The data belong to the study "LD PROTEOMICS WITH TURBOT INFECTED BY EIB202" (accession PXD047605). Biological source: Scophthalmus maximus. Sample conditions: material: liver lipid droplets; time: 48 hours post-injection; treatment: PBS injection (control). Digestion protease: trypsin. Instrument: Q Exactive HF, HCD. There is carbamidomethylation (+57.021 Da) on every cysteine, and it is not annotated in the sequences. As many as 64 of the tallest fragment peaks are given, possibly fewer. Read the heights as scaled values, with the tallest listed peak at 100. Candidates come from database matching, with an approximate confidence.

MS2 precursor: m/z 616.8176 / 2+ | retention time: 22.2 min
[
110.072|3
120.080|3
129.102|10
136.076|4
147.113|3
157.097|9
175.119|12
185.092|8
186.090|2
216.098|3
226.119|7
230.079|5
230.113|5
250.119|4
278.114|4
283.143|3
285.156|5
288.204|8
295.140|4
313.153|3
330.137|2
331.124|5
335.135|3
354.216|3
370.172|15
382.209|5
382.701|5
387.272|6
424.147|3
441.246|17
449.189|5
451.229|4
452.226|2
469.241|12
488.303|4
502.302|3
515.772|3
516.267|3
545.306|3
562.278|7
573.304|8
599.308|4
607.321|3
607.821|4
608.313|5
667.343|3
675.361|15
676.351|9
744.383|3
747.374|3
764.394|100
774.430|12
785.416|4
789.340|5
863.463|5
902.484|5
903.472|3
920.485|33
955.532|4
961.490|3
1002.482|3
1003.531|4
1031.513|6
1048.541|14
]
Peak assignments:
175.12 y1
288.20 y2
667.34 y5
764.39 y6
382.70 y6²⁺
863.46 y7
920.49 y8
1048.54 y9
573.30 y10²⁺
185.09 b2
313.15 b3
370.17 b4
469.24 b5
747.37 y6-NH3
1031.51 y9-NH3
515.77 y9-H2O²⁺
516.27 y9-NH3²⁺
295.14 b3-H2O
451.23 b5-H2O
157.10 a2
285.16 a3
441.25 a5
226.12 internal PQ
283.14 internal PQG
382.21 internal PQGV
136.08 imm(Y)
First choice: SPQGVPYSELR
Match probability: 0.99
Modified residues: none; Formula: C54H85N15O18; Calculated monoisotopic mass: 1231.6197 Da; Precursor error: +0.8 ppm; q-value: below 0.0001; Source protein: Monoglyceride lipase (mgll, A0A2U9BYP7)